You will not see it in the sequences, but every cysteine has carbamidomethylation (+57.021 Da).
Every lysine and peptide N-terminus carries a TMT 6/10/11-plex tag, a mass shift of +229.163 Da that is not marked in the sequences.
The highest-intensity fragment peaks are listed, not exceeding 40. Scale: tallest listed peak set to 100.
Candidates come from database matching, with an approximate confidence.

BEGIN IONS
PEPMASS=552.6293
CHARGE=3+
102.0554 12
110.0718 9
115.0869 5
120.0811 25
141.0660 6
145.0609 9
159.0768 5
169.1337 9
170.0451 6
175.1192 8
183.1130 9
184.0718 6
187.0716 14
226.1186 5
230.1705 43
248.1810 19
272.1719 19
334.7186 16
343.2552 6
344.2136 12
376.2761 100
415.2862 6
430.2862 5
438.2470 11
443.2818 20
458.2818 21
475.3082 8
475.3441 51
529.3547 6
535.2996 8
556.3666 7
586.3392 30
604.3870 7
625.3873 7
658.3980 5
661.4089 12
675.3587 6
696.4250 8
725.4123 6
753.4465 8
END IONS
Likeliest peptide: NVLS[Phospho]AGGSGEVK (90%); alternatively NVLSAGGS[Phospho]GEVK (5%)
Too few site-determining ions to place the modification firmly.
Calculated mass: 1654.8697 Da
Share of listed intensity explained: 56%
Cleavages seen: 7 of 11
Source protein: Serine/threonine-protein kinase Nek1 (NEK1, Q96PY6)
Protein positions: 411-422
Taxon: Homo sapiens
Measured neutral mass: 1654.866 Da
Order not shown by the fragments: S4-S8
Peak identities (first sequence): 376.28 y1; 475.34 y2; 604.39 y3; 661.41 y4; 344.21 b1; 443.28 b2; 556.37 b3; 625.39 b4-H3PO4; 696.43 b5-H3PO4; 753.45 b6-H3PO4; 415.29 a2; 145.06 internal GS; 159.08 internal GE-CO; 187.07 internal GE; 102.06 immonium E; 230.17 whole tag

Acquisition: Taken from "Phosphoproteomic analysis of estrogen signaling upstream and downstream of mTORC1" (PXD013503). Biological source: Homo sapiens. Sample conditions: strain: MCF-7; material: cells; mixed conditions: estrogen; estrogen plus rapamycin. The mass spectrometer used for acquisition was Q Exactive.